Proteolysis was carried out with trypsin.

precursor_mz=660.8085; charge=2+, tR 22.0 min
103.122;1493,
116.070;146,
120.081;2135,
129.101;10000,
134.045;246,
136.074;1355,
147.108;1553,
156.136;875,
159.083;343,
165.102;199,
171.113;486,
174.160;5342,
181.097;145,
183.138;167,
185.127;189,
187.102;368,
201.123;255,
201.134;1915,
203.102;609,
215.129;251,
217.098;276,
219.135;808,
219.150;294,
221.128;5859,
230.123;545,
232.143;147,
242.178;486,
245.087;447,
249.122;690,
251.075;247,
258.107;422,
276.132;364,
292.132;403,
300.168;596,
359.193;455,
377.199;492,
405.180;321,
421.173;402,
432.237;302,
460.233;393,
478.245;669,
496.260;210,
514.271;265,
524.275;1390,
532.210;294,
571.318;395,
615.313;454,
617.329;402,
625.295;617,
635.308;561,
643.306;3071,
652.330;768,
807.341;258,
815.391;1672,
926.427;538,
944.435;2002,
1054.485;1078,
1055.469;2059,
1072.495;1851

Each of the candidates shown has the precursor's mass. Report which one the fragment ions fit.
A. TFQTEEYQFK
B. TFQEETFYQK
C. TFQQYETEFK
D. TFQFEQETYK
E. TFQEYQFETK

Pick E, TFQEYQFETK.

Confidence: very strong
Assignments:
377.20,y3 +ETK
524.28,y4 +F
652.33,y5 +Q
815.39,y6 +Y
944.44,y7 +E
1072.50,y8 +Q
249.12,b2 +TF
129.10,y1-H2O
359.19,y3-H2O
635.31,y5-NH3
926.43,y7-H2O
1054.49,y8-H2O
1055.47,y8-NH3
221.13,a2
421.17,internal QEY
120.08,imm F
136.07,imm Y